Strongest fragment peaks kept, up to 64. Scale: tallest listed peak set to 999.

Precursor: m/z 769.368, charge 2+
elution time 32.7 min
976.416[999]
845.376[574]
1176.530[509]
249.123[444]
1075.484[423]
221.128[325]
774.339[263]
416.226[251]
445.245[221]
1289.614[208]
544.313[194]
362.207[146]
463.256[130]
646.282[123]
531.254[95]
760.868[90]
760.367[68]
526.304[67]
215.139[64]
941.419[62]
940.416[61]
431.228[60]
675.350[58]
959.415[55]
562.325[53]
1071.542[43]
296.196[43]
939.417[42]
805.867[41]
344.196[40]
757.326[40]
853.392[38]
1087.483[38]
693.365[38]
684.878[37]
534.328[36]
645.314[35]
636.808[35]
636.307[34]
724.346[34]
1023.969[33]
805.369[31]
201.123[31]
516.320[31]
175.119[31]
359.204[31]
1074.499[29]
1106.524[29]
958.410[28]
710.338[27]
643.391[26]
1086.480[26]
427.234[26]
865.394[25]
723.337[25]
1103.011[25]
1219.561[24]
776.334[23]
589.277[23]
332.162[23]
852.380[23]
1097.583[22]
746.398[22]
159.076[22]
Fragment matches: 175.12 y1 +R, 359.20 y3 +PS, 416.23 y4 +G, 531.25 y5 +D, 646.28 y6 +D, 774.34 y7 +Q, 845.38 y8 +A, 976.42 y9 +M, 1075.48 y10 +V, 1176.53 y11 +T, 1289.61 y12 +L, 645.31 y12^2, 249.12 b2 +TF, 362.21 b3 +L, 463.26 b4 +T, 562.33 b5 +V, 693.37 b6 +M, 958.41 y9-H2O, 636.31 y12-H2O^2, 710.34 y13-NH3^2, 344.20 b3-H2O, 445.25 b4-H2O, 544.31 b5-H2O, 675.35 b6-H2O, 746.40 b7-H2O, 221.13 a2, 534.33 a5, 760.37 p-H2O^2, 201.12 int. TV, 215.14 int. LT, 332.16 int. TVM, 636.81 y12-H2O^2 isotope, 760.87 p-H2O^2 isotope
Top hit: TFLTVMAQDDGPSR
Probability correct: 99%
Mods: none
Calculated monoisotopic mass: 1536.7242 Da
Cleavages seen: 11 of 13
From protein: Orc1-like AAA ATPase domain-containing protein (FEAC_20330, A0A0D8FSQ2)
Species: Ferrimicrobium acidiphilum
Order taken from the database: T1-F2, P12-S13

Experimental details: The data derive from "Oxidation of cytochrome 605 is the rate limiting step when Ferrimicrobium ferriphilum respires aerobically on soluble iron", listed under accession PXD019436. The origin of the sample is Ferrimicrobium acidiphilum DSM 19497. Experimental condition: strain: DSM 19497; material: cells. Proteolysis: trypsin. Run on Orbitrap Fusion, fragmented with HCD.